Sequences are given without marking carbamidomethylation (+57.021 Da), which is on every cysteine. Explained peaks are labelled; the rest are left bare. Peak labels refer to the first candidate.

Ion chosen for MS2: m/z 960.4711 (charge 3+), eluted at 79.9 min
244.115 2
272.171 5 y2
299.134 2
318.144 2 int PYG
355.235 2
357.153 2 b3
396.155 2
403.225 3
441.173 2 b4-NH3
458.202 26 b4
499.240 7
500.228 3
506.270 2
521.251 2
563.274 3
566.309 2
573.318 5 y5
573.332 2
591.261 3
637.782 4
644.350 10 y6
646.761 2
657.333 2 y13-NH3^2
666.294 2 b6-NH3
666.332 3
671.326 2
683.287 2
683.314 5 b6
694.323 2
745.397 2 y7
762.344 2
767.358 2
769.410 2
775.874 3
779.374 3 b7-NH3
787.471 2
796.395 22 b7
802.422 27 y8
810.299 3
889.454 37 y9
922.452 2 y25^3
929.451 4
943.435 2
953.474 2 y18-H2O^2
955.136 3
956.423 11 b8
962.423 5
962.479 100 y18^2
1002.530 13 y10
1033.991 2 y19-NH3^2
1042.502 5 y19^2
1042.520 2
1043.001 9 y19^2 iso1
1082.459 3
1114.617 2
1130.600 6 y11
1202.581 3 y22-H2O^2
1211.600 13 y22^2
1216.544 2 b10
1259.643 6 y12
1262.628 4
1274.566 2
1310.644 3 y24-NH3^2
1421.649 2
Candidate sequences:
#1 NQNTPQLCPYGLYAEQLSGTAFT(-18.01)APR | 85%
Modifications: dehydration on T23
Monoisotopic mass: 2878.3708 Da
Mass error: +7.2 ppm
Bond coverage: 16 of 25
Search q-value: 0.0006
Observed mass: 2878.391 Da
Order not shown by the fragments: Q2-N3, P5-Q6, P9-Y10, G11-A14, F22-A24, P25-R26

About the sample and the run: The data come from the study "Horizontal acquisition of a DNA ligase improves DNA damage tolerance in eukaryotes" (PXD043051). The sample under study is from Adineta vaga. Conditions of this sample: material: whole animal soluble protein extract. Proteolysis: trypsin. Measured on timsTOF Pro.